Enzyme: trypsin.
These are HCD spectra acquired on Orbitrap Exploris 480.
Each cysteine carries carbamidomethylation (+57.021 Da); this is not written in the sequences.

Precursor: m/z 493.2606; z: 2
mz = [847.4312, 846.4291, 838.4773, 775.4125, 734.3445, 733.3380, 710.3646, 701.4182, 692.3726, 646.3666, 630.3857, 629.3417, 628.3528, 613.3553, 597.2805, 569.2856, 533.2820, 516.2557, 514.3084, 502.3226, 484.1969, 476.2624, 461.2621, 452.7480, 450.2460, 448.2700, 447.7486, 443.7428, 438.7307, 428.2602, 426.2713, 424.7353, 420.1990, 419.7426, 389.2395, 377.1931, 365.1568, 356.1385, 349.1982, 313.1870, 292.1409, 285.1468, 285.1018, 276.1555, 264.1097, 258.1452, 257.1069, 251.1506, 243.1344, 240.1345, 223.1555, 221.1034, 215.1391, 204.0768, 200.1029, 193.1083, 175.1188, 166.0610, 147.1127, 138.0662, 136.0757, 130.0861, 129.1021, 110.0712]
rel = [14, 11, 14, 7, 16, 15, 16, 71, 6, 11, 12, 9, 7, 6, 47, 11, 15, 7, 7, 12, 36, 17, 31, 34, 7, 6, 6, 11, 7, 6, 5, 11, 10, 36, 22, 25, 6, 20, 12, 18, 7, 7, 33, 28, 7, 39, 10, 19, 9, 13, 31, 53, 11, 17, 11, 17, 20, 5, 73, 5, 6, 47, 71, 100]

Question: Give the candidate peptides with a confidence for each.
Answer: M[+15.9949]HAQILEK (0.99)

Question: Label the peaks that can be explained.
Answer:
ion	m/z
Imm-H	110.0712
y1-H2O	129.1021
y1-NH3	130.0861
y1	147.1127
AQ internal	200.1029
LE-CO internal	215.1391
b2-CH4SO	221.1034
LE internal	243.1344
a2	257.1069
y2-H2O	258.1452
y2	276.1555
b2	285.1018
b3-CH4SO	292.1409
AQI internal	313.1870
b3	356.1385
y3	389.2395
y7 2+	419.7426
b4-CH4SO	420.1990
AQIL internal	426.2713
HAQI internal	450.2460
p-CH4SO 2+	461.2621
b4	484.1969
y4	502.3226
b5-CH4SO	533.2820
a5	569.2856
b5	597.2805
y5-NH3	613.3553
y5	630.3857
b6-CH4SO	646.3666
y6	701.4182
b6	710.3646
b7-CH4SO	775.4125
y7	838.4773

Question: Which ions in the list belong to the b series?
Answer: b2, b3, b4, b5 and b6.

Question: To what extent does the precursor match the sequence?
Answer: The deviation from the calculated m/z of 493.2604 is +0.4 ppm.